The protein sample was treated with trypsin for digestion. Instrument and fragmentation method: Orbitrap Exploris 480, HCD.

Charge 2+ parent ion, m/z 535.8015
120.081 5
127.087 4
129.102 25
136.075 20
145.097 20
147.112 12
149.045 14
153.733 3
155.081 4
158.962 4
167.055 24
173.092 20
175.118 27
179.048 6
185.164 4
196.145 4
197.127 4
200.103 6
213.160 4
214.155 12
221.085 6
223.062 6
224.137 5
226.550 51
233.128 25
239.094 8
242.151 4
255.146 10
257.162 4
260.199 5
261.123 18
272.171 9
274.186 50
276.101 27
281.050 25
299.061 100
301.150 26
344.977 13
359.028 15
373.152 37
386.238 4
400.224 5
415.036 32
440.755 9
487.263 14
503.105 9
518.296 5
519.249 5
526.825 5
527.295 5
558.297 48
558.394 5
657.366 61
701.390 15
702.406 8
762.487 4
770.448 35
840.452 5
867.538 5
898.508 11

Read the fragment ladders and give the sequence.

The neutral mass of the precursor (m/z 535.8015, 2+) is 1069.588 Da.

y-ion series, C-terminus onward, starting at 19.018 (water plus a proton):
y1 175.118: +156.100 = R
y2 272.171: +97.053 = P
y4 487.263: +215.092 = perhaps N + T, or Q + S (order unknown)
y5 558.297: +71.034 = A
y6 657.366: +99.069 = V
y7 770.448: +113.082 = L/I
y8 898.508: +128.060 = Q
Delta mass, final y ion to intact peptide (MH+): 172.09 = perhaps A + T (order unknown)

b ladder, starting at 1.007 for a proton, read from the N-terminus:
b2 173.092: +172.085 = perhaps A + T (order unknown)
b3 301.150: +128.058 = Q

Putting the steps together: <172.085>QLVA<215.092>PR. This is not a full sequence. Each L may be isoleucine.

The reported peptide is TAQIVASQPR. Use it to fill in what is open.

TA weighs 172.085, for the gap of 172.085.
SQ weighs 215.091, for the gap of 215.092.
The whole peptide comes to 1069.588 Da, against 1069.588 measured.

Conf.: firm
Matched peaks: 175.118 is y1 +R, 272.171 is y2 +P, 487.263 is y4 +SQ, 558.297 is y5 +A, 657.366 is y6 +V, 770.448 is y7 +I, 898.508 is y8 +Q, 173.092 is b2 +TA, 301.150 is b3 +Q, 255.146 is y2-NH3, 440.755 is y8-H2O²⁺, 155.081 is b2-H2O, 145.097 is a2